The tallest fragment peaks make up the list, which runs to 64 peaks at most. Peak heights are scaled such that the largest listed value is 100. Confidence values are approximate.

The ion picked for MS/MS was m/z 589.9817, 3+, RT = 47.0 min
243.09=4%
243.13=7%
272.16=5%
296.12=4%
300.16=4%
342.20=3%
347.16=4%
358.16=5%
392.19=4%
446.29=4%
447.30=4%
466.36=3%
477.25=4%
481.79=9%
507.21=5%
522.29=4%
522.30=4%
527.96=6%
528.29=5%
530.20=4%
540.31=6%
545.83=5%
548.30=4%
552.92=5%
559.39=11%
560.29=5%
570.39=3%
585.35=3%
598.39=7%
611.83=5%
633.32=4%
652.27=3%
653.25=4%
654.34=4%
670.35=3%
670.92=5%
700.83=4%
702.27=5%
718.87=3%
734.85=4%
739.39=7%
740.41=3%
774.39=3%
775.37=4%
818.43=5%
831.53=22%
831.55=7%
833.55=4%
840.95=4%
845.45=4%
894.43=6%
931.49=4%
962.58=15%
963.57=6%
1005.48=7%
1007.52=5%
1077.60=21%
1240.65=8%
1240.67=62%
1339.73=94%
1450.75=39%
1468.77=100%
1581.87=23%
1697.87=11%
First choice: ADIEVYDMSGKLVISK 0.99
Matched intensity: 66% | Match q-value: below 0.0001 | Precursor neutral mass: 1766.923 Da
Interpreted peaks: 446.29 -> y4 | 559.39 -> y5 | 831.53 -> y8 | 962.58 -> y9 | 481.79 -> y9++ | 1077.60 -> y10 | 1240.67 -> y11 | 1339.73 -> y12 | 1468.77 -> y13 | 1581.87 -> y14 | 300.16 -> b3 | 611.83 -> y11-H2O++ | 1450.75 -> y13-H2O | 272.16 -> a3 | 243.13 -> int IE | 358.16 -> int DIE

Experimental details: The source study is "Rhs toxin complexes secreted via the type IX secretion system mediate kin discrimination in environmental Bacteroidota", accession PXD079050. This one is from Chryseobacterium nematophagum. The sample: material: culture supernatant (secreted proteins); genotype: wild type; time: overnight culture; extract: TCA precipitation. Proteins were subjected to digestion with trypsin. Data were collected on timsTOF HT.